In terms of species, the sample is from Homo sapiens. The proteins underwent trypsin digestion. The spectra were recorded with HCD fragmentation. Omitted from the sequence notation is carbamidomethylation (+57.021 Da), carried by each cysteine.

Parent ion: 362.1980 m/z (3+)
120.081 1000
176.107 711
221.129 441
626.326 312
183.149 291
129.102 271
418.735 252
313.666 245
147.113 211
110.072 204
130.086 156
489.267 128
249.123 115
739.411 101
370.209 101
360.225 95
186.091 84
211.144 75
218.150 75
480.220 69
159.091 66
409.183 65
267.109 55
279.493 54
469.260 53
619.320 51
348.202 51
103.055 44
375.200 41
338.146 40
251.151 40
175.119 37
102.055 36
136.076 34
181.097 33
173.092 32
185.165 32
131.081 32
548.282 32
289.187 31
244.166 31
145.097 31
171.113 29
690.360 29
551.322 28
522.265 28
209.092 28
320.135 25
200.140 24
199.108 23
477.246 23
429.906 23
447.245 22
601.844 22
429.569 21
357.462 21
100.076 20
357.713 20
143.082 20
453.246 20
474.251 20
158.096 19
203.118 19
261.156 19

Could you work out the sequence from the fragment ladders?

The precursor ion (m/z 362.1980, charge 3+) has a neutral mass of 1083.572 Da.

With water plus a proton (19.018) as the starting point, the y ladder from the C-terminus reads:
y1 147.113: +128.095 = K
y2 218.150: +71.037 = A
y3 289.187: +71.037 = A
y4 360.225: +71.038 = A
y5 489.267: +129.042 = E
y6 626.326: +137.059 = H
y7 739.411: +113.085 = L/I
Subtract the last y ion from the whole peptide (MH+): 345.17 = a gap, not read here

Reading, N- to C-terminus: {345.17}LHEAAAK (unresolved stretches are given as masses). L stands for leucine or isoleucine, which have the same mass.

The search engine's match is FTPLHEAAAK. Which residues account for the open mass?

345.17: FTP, 345.169 by calculation
Peptide mass: 1083.571 Da (calculated).

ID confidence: 0.99
Peak labels: 102.055 immonium E, 110.072 immonium H, 120.081 immonium F, 129.102 y1-H2O, 130.086 y1-NH3, 143.082 AA internal, 145.097 y3++, 147.113 y1, 171.113 TP-CO internal, 181.097 TP-H2O internal, 183.149 PL-CO internal, 199.108 TP internal, 200.140 y2-H2O, 211.144 PL internal, 218.150 y2, 221.129 a2, 249.123 b2, 251.151 LH internal, 267.109 HE internal, 279.493 y8+++, 289.187 y3, 313.666 y6++, 320.135 HEA-H2O internal, 338.146 HEA internal, 348.202 PLH internal, 360.225 y4, 370.209 y7++, 409.183 HEAA internal, 418.735 y8++, 469.260 y9++, 477.246 PLHE internal, 489.267 y5, 548.282 PLHEA internal, 619.320 PLHEAA internal, 626.326 y6, 739.411 y7